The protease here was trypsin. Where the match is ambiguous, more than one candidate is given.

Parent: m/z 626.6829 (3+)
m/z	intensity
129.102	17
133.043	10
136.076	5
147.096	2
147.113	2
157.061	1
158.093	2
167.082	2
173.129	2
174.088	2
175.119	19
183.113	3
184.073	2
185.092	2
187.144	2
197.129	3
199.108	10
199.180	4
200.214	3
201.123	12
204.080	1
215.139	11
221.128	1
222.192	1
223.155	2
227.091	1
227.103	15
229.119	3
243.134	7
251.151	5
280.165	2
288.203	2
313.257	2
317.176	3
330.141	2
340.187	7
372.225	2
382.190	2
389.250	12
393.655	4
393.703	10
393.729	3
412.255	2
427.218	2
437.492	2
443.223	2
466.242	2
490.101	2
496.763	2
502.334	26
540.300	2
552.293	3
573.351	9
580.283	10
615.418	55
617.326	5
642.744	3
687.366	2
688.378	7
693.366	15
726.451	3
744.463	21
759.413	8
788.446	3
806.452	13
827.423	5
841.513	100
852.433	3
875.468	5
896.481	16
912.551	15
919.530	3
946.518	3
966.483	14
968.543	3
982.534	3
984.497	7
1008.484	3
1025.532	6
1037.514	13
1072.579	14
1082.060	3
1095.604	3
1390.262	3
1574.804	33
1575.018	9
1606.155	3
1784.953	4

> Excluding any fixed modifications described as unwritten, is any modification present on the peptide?
Yes, namely carbamidomethylation on C8.

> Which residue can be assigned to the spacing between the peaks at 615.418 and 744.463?
The gap comes to 129.045. The residue that fits is glutamate (E), residue mass 129.043.

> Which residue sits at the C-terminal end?
R (arginine).

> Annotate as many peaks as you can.
Imm-C(cam) = 133.043, y1-NH3 = 158.093, a2 = 174.088, y1 = 175.119, b2-H2O = 184.073, internal-LT-CO = 187.144, internal-LT-H2O = 197.129, internal-PE-CO = 199.108, internal-LT = 215.139, internal-LH-CO = 223.155, internal-PE = 227.103, internal-EL = 243.134, internal-LH = 251.151, y2 = 288.203, b3 = 330.141, internal-PEL = 340.187, y3-NH3 = 372.225, y3 = 389.250, y7-H2O++ = 412.255, b4 = 443.223, internal-SQLH = 466.242, y4 = 502.334, a5 = 552.293, b5 = 580.283, y5 = 615.418, b6 = 693.366, y6-H2O = 726.451, y6 = 744.463, b7-H2O = 788.446, b7 = 806.452, y7 = 841.513, y8 = 912.551, b8 = 966.483, b9 = 1037.514, y9 = 1072.579

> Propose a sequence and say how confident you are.
NSQLHLLC[Carbamidomethyl]APELLTLR - high

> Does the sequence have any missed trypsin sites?
No missed cleavages.

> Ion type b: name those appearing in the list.
b3, b4, b5, b6, b7, b8 and b9.